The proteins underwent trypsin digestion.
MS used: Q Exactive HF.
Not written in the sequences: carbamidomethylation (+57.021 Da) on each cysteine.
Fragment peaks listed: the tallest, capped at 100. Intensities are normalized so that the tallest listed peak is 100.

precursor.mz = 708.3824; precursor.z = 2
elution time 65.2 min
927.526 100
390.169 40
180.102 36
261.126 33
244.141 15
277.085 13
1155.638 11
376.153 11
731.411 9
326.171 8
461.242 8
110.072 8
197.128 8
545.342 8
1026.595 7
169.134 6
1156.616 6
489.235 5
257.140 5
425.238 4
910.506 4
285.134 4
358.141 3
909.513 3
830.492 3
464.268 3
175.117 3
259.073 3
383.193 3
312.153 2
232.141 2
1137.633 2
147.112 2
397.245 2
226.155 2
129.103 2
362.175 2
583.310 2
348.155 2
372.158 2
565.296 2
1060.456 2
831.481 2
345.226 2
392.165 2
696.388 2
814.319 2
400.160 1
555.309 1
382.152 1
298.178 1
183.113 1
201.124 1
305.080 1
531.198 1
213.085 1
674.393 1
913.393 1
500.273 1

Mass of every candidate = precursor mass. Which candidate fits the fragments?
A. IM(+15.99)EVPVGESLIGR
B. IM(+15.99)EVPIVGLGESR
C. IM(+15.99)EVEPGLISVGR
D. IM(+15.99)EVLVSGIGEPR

Answer: A (IM(+15.99)EVPVGESLIGR).

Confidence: secure
Assigned peaks:
175.117: y1
232.141: y2
345.226: y3
545.342: y5
674.393: y6
731.411: y7
927.526: y9
464.268: y9(2+)
1026.595: y10
1155.638: y11
261.126: b2
390.169: b3
489.235: b4
909.513: y9-18
910.506: y9-17
1137.633: y11-18
197.128: b2-64
326.171: b3-64
372.158: b3-18
425.238: b4-64
362.175: a3
461.242: a4
183.113: int(SL-18)
201.124: int(SL)
259.073: int(M(+15.99)E-18)
277.085: int(M(+15.99)E)
358.141: int(M(+15.99)EV-18)
376.153: int(M(+15.99)EV)
383.193: int(PVGE)
583.310: int(PVGESL)